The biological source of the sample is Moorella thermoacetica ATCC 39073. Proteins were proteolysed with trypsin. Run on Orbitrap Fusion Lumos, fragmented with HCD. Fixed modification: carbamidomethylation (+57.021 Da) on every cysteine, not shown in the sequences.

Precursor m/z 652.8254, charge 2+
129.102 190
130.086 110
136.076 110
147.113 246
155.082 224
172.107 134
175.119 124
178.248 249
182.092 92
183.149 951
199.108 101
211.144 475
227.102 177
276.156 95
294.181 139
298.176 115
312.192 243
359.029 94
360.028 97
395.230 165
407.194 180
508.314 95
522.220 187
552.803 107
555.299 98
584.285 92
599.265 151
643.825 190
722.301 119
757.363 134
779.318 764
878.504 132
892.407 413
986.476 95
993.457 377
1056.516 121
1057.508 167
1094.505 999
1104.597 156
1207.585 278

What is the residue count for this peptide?
Residues: 12.

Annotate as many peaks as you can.
ion	m/z
y1-H2O	129.102
y1-NH3	130.086
y1	147.113
a2	183.149
b2	211.144
y2	276.156
b3-H2O	294.181
b3	312.192
b4-H2O	395.230
y3	407.194
b5-H2O	508.314
y4	522.220
precursor-H2O^2	643.825
y6	722.301
y7	779.318
y8	892.407
y9	993.457
y10	1094.505
y11	1207.585

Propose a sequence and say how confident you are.
PLTTLGAEDMEK [firm]

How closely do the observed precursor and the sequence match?
m/z (calc) = 652.8238; error = +2.5 ppm.

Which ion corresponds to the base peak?
m/z 1094.505, ion y10, the last 10 residues (TTLGAEDMEK), charge 1+.